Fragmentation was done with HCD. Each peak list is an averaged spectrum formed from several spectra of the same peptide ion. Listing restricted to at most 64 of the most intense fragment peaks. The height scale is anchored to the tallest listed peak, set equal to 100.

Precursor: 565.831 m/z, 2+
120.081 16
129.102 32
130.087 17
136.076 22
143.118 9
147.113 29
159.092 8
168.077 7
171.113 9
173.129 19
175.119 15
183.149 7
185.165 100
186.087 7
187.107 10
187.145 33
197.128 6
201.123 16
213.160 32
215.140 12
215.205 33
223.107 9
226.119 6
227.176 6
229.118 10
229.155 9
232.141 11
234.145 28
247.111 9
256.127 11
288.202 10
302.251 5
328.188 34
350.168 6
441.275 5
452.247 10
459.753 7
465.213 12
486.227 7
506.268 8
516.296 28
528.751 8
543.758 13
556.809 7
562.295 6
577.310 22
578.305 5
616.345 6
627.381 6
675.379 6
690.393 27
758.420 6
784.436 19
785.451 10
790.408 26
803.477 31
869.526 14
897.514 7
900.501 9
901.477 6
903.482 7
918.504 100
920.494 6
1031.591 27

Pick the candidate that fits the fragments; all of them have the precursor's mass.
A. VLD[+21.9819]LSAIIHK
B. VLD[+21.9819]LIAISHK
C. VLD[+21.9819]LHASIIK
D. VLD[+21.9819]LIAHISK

Result: D, VLD[+21.9819]LIAHISK. Matched b and y ions by option: 7 for A, 7 for B, 7 for C and 10 for D.

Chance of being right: 99%
Peak labels:
129.102  y1-H2O
130.087  y1-NH3
147.113  y1
173.129  int. IS-CO
185.165  a2
201.123  int. IS
213.160  b2
227.176  int. LI
234.145  y2
350.168  b3
459.753  y8^2+
516.296  y9^2+
784.436  b7
785.451  b7 isotope
869.526  a8
897.514  b8
900.501  y8-H2O
901.477  y8-NH3
918.504  y8
1031.591  y9